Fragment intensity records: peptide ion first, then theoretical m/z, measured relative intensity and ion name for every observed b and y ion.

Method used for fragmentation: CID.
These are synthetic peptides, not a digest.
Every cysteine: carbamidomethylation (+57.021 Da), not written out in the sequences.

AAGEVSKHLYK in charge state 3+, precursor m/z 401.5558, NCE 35
143.081, 5 = b2
147.113, 1 = y1
200.103, 1 = b3
212.134, 1 = y3 2+
280.663, 1 = y4 2+
310.176, 1 = y2
322.174, 1 = b7 2+
329.146, 1 = b4
344.711, 1 = y5 2+
388.227, 1 = y6 2+
423.260, 1 = y3
428.214, 1 = b5
437.761, 4 = y7 2+
447.246, 1 = b9 2+
502.282, 1 = y8 2+
515.246, 1 = b6
528.777, 1 = b10 2+
530.793, 100 = y9 2+
560.319, 1 = y4
566.311, 29 = y10 2+
643.341, 1 = b7
688.414, 1 = y5
775.446, 1 = y6
780.400, 1 = b8
874.515, 1 = y7
1003.557, 1 = y8

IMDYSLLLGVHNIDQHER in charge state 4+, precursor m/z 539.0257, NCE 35
175.119, 1 = y1
221.114, 1 = y3 2+
245.132, 13 = b2
285.143, 5 = y4 2+
304.162, 1 = y2
304.483, 1 = y7 3+
342.657, 1 = y5 2+
350.169, 1 = y8 3+
360.159, 9 = b3
383.192, 1 = y9 3+
399.199, 1 = y6 2+
402.199, 5 = y10 3+
439.893, 13 = y11 3+
441.220, 2 = y3
456.220, 2 = y7 2+
477.588, 15 = y12 3+
515.283, 10 = y13 3+
523.222, 3 = b4
524.750, 11 = y8 2+
544.294, 4 = y14 3+
569.279, 3 = y4
574.284, 6 = y9 2+
598.648, 29 = y15 3+
602.794, 37 = y10 2+
610.254, 5 = b5
617.314, 1 = b16 3+
621.831, 1 = b11 2+
659.337, 63 = y11 2+
660.328, 11 = b17 3+
678.853, 1 = b12 2+
680.670, 3 = y17 3+
684.306, 5 = y5
715.879, 100 = y12 2+
723.338, 9 = b6
735.395, 1 = b13 2+
772.421, 17 = y13 2+
792.908, 12 = b14 2+
797.390, 1 = y6
815.937, 38 = y14 2+
836.422, 8 = b7
856.937, 1 = b15 2+
897.468, 6 = y15 2+
911.433, 1 = y7
925.467, 1 = b16 2+
949.506, 1 = b8
954.982, 4 = y16 2+
1006.528, 1 = b9
1048.492, 1 = y8
1105.596, 1 = b10
1242.655, 1 = b11

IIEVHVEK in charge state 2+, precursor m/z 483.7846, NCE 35
147.113, 1 = y1
227.175, 19 = b2
276.155, 2 = y2
346.211, 1 = b6 2+
356.218, 7 = b3
370.701, 2 = y6 2+
375.224, 3 = y3
410.732, 1 = b7 2+
427.243, 7 = y7 2+
455.286, 3 = b4
512.283, 7 = y4
592.345, 3 = b5
611.351, 17 = y5
691.414, 3 = b6
740.394, 100 = y6
820.456, 6 = b7
853.478, 8 = y7

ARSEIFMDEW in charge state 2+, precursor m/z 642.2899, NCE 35
205.097, 29 = y1
228.146, 1 = b2
279.156, 1 = b5 2+
315.178, 3 = b3
334.140, 6 = y2
352.690, 1 = b6 2+
418.210, 1 = b7 2+
444.220, 7 = b4
449.167, 21 = y3
475.724, 4 = b8 2+
540.245, 24 = b9 2+
557.304, 65 = b5
580.207, 31 = y4
606.771, 1 = y9 2+
704.373, 39 = b6
727.276, 44 = y5
835.413, 62 = b7
840.360, 8 = y6
950.440, 29 = b8
969.402, 1 = y7
1056.434, 4 = y8
1079.483, 100 = b9
1212.535, 1 = y9

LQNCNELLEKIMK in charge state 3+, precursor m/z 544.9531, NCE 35
196.122, 1 = y3 2+
242.150, 7 = b2
260.170, 1 = y4 2+
278.153, 1 = y2
356.193, 1 = b3
381.233, 4 = y6 2+
391.237, 1 = y3
437.775, 6 = y7 2+
502.296, 2 = y8 2+
516.224, 24 = b4
519.332, 5 = y4
559.318, 1 = y9 2+
630.266, 2 = b5
639.333, 7 = y10 2+
648.375, 4 = y5
678.353, 2 = b11 2+
696.355, 100 = y11 2+
743.873, 3 = b12 2+
759.309, 6 = b6
760.384, 14 = y12 2+
761.459, 10 = y6
872.393, 2 = b7
874.543, 1 = y7
985.477, 1 = b8
1003.586, 1 = y8
1114.520, 1 = b9

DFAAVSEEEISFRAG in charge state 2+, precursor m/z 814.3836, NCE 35
263.103, 2 = b2
303.178, 5 = y3
334.140, 3 = b3
390.206, 2 = y7 2+
405.177, 5 = b4
450.246, 7 = y4
504.245, 9 = b5
519.249, 1 = y9 2+
537.278, 19 = y5
591.277, 3 = b6
612.299, 2 = y11 2+
650.362, 6 = y6
683.336, 7 = y13 2+
720.320, 6 = b7
741.349, 100 = b13 2+
756.870, 5 = y14 2+
776.868, 26 = b14 2+
779.405, 13 = y7
849.362, 3 = b8
908.447, 4 = y8
978.405, 10 = b9
1037.490, 3 = y9
1091.489, 19 = b10
1124.522, 13 = y10
1178.521, 8 = b11
1223.590, 3 = y11
1294.627, 1 = y12
1325.590, 3 = b12
1365.664, 1 = y13
1481.691, 1 = b13

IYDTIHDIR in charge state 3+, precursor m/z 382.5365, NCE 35
175.119, 1 = y1
270.648, 4 = y4 2+
277.155, 10 = b2
288.203, 14 = y2
327.190, 1 = y5 2+
372.190, 1 = b6 2+
377.714, 1 = y6 2+
392.182, 1 = b3
403.230, 2 = y3
429.703, 4 = b7 2+
435.227, 75 = y7 2+
493.229, 1 = b4
516.759, 100 = y8 2+
540.289, 3 = y4
606.313, 1 = b5
653.373, 1 = y5
754.421, 1 = y6
858.399, 1 = b7
869.448, 1 = y7

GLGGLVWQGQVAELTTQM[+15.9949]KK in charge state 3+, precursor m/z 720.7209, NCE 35
228.134, 1 = b3
275.208, 1 = y2
275.655, 1 = y4 2+
285.156, 2 = b4
326.178, 1 = y5 2+
398.240, 7 = b5
422.243, 1 = y3
433.244, 1 = y7 2+
497.308, 10 = b6
533.284, 1 = y9 2+
550.302, 1 = y4
582.818, 1 = y10 2+
646.848, 1 = y11 2+
651.349, 1 = y5
675.358, 13 = y12 2+
683.388, 3 = b7
739.388, 11 = y13 2+
752.397, 1 = y6
811.446, 2 = b8
832.427, 100 = y14 2+
865.481, 1 = y7
868.468, 1 = b9
881.961, 72 = y15 2+
938.503, 7 = y16 2+
996.526, 10 = b10
1007.525, 1 = b19 2+
1052.067, 1 = y19 2+
1065.561, 1 = y9
1095.595, 1 = b11
1164.629, 1 = y10
1166.632, 1 = b12
1292.688, 1 = y11
1295.674, 1 = b13
1349.709, 1 = y12
1408.758, 1 = b14

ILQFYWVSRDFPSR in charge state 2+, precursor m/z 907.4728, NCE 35
262.151, 1 = y2
355.234, 2 = b3
359.204, 4 = y3
432.720, 1 = y7 2+
482.254, 1 = y8 2+
502.302, 2 = b4
506.272, 90 = y4
575.294, 1 = y9 2+
597.327, 1 = b9 2+
621.299, 4 = y5
654.840, 1 = b10 2+
656.825, 1 = y10 2+
665.366, 1 = b5
728.375, 1 = b11 2+
730.359, 2 = y11 2+
776.901, 1 = b12 2+
777.400, 2 = y6
794.389, 3 = y12 2+
820.417, 1 = b13 2+
850.931, 1 = y13 2+
851.445, 3 = b6
864.432, 3 = y7
950.513, 1 = b7
963.501, 1 = y8
1037.546, 1 = b8
1149.580, 1 = y9
1193.647, 3 = b9
1308.674, 100 = b10
1312.643, 2 = y10
1455.742, 7 = b11
1459.712, 1 = y11
1552.795, 1 = b12
1587.770, 1 = y12
1639.827, 3 = b13
1700.854, 1 = y13

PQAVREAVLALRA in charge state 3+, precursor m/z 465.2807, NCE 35
180.124, 1 = y3 2+
215.642, 1 = y4 2+
226.119, 8 = b2
246.156, 1 = y2
272.184, 2 = y5 2+
276.666, 1 = b5 2+
297.156, 2 = b3
341.188, 2 = b6 2+
357.237, 1 = y7 2+
359.240, 6 = y3
376.706, 13 = b7 2+
396.224, 1 = b4
426.240, 10 = b8 2+
430.277, 15 = y4
482.782, 4 = b9 2+
499.809, 2 = y9 2+
518.301, 1 = b10 2+
543.361, 17 = y5
549.343, 11 = y10 2+
552.325, 1 = b5
574.843, 1 = b11 2+
584.862, 100 = y11 2+
642.430, 4 = y6
648.891, 26 = y12 2+
681.368, 1 = b6
713.467, 1 = y7
752.405, 4 = b7
842.509, 1 = y8
851.473, 4 = b8
964.557, 1 = b9
1035.595, 1 = b10
1148.679, 1 = b11